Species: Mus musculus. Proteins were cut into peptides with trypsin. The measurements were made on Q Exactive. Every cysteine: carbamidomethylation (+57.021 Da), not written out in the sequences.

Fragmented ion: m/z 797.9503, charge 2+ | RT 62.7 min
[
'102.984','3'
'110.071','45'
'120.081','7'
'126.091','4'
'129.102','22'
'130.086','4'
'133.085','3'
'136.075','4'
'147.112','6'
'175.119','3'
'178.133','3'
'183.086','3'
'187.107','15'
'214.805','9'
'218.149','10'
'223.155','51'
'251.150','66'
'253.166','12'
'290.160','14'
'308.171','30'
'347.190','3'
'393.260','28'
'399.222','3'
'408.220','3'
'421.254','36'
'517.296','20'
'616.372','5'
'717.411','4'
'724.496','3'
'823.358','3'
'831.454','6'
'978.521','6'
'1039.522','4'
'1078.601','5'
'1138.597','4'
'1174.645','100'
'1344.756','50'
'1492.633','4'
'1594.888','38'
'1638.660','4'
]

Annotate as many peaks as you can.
{"y1": 147.11, "y2": 218.15, "y3": 347.19, "y4": 517.30, "y6": 717.41, "y7": 831.45, "y8": 978.52, "y10": 1174.65, "y12": 1344.76, "b2": 251.15, "b3": 308.17, "b4": 421.25, "b10": 1078.60, "y1-H2O": 129.10, "y1-NH3": 130.09, "b3-H2O": 290.16, "a2": 223.16, "a4": 393.26, "precursor": 1594.89, "internal VK[Acetyl]E": 399.22, "immonium H": 110.07, "immonium F": 120.08, "immonium K(ac)-NH3": 126.09}

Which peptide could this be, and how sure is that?
HLGLPVFNTVK[Acetyl]EAK, probability 99%

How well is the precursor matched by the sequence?
The deviation from the calculated m/z of 797.9512 is -1.1 ppm.